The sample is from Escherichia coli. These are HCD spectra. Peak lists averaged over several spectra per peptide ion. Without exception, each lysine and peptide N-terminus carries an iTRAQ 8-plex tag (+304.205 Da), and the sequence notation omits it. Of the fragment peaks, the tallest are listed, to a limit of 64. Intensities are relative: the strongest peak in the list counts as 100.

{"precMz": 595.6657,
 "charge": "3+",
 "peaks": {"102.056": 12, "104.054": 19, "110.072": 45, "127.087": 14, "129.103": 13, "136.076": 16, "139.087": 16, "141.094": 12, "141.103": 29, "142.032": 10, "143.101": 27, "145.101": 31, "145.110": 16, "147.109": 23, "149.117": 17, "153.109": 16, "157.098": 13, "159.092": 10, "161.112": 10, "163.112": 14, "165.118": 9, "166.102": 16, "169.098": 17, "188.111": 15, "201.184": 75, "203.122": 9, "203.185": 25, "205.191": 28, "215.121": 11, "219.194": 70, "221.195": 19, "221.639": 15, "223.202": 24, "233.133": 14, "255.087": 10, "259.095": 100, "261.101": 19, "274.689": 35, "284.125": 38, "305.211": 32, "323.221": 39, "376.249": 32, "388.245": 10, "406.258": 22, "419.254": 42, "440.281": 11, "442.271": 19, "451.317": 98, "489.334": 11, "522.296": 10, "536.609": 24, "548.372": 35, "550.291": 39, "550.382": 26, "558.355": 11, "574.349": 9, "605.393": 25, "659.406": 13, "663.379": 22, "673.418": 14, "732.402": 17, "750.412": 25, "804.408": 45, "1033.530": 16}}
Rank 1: NMLSPADFGPK - very strong
Monoisotopic mass: 1783.9752 Da
Intensity explained: 29%
Bonds covered: 8 of 10
From protein: Ascorbate-specific PTS system EIIB component (ulaB, P69822)
Organism: Escherichia coli
Residues the ladder does not order: P5-D7
Assignments: 104.054 immonium M | 274.689 y2(2+) | 284.125 internal-PAD | 305.211 cleaved tag | 419.254 b1 | 451.317 y1 | 522.296 a2 | 548.372 y2 | 550.291 b2 | 605.393 y3 | 663.379 b3 | 732.402 b4-H2O | 750.412 b4 | 1033.530 b7